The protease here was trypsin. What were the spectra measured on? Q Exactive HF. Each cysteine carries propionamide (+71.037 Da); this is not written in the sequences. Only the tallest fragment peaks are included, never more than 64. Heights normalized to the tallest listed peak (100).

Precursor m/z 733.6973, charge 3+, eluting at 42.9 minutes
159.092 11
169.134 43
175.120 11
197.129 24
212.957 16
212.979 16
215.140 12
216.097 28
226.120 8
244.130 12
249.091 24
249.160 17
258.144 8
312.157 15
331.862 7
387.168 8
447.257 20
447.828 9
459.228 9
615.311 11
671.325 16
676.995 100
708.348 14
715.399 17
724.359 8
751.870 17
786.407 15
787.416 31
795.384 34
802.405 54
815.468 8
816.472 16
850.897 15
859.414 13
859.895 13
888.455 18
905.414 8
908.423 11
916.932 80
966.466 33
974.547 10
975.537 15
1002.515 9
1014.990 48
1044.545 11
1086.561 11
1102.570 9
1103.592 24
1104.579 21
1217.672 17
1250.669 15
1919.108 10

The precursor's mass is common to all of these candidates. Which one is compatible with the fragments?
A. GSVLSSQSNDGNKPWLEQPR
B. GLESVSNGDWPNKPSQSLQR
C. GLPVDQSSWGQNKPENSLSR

C.

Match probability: 99%
What each peak is:
159.092: imm. W
175.120: y(1)
312.157: PVD internal
615.311: y(11)^2
676.995: y(18)^3
708.348: y(12)^2
751.870: y(13)^2
795.384: y(14)^2
802.405: y(7)
850.897: y(15)-NH3^2
859.414: y(15)^2
908.423: y(16)-NH3^2
916.932: y(16)^2
966.466: y(17)^2
1014.990: y(18)^2
1044.545: y(9)